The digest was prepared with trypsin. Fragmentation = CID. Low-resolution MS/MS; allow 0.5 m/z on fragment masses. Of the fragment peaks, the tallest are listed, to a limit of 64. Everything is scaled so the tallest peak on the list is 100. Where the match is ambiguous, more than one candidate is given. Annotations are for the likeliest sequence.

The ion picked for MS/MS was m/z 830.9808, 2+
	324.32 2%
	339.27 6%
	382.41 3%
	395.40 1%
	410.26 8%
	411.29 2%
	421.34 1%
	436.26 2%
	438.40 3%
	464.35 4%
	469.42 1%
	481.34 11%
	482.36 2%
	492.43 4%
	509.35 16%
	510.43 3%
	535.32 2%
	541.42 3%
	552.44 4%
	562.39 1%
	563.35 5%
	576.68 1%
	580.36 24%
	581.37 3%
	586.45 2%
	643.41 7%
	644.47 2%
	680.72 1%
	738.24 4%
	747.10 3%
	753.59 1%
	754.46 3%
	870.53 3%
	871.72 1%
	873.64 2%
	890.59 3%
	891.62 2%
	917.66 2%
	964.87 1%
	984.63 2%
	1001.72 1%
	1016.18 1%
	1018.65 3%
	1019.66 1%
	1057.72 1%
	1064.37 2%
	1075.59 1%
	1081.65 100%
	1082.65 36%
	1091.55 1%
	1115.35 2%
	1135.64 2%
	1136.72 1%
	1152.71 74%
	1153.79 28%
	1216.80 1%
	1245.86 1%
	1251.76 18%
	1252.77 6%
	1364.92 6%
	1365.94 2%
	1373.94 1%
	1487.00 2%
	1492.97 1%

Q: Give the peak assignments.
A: 1081.65 (y(10)) | 1152.71 (y(11)) | 1082.65 (y(10) isotope) | 1153.79 (y(11) isotope) | 580.36 (b(6)) | 1251.76 (y(12)) | 509.35 (b(5)) | 481.34 (a(5)) | 410.26 (b(4)) | 643.41 (y(6)) | 1252.77 (y(12) isotope) | 1364.92 (y(13)) | 563.35 (b(6)-17) | 492.43 (b(5)-17) | 552.44 (a(6)) | 1018.65 (b(10)) | 890.59 (b(9)) | 541.42 (y(10)^2+) | 581.37 (b(6) isotope) | 747.10 (y(14)^2+) | 754.46 (y(7)-17) | 382.41 (a(4)) | 510.43 (b(5) isotope) | 870.53 (y(8)) | 984.63 (y(9)) | 1365.94 (y(13) isotope) | 644.47 (y(6) isotope) | 586.45 (y(5)) | 411.29 (b(4) isotope) | 891.62 (b(9) isotope) | 1075.59 (b(11)) | 871.72 (y(8) isotope) | 1019.66 (b(10) isotope)

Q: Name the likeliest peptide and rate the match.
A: APQLVAPNVQGGLQLR, 99%